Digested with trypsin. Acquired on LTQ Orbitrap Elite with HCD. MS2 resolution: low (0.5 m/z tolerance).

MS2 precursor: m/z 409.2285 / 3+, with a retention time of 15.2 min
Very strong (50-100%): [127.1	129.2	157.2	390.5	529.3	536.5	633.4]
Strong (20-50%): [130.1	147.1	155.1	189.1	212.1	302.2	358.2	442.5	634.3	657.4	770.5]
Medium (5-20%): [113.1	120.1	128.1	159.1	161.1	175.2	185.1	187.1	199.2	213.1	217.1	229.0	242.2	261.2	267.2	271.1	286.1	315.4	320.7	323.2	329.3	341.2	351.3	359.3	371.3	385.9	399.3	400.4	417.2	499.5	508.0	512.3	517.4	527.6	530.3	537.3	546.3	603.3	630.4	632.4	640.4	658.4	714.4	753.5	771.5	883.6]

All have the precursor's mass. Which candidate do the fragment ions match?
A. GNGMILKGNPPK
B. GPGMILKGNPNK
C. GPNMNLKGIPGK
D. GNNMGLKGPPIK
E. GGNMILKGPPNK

Answer: B
Looking at matched b and y ions, we get 12 for A, 14 for B, 4 for C, 7 for D and 12 for E.

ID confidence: 0.99
Matched peaks: 127.1 -> a2+ | 129.2 -> y1-H2O+ | 147.1 -> y1+ | 155.1 -> b2+ | 212.1 -> b3+ | 261.2 -> y2+ | 329.3 -> y6++ | 341.2 -> y3-NH3+ | 358.2 -> y3+ | 359.3 -> y3+ 13C | 385.9 -> y7++ | 390.5 -> y11+++ | 442.5 -> y8++ | 508.0 -> y9++ | 529.3 -> y5+ | 530.3 -> y5+ 13C | 536.5 -> y10++ | 640.4 -> y6-NH3+ | 657.4 -> y6+ | 658.4 -> y6+ 13C | 770.5 -> y7+ | 771.5 -> y7+ 13C | 883.6 -> y8+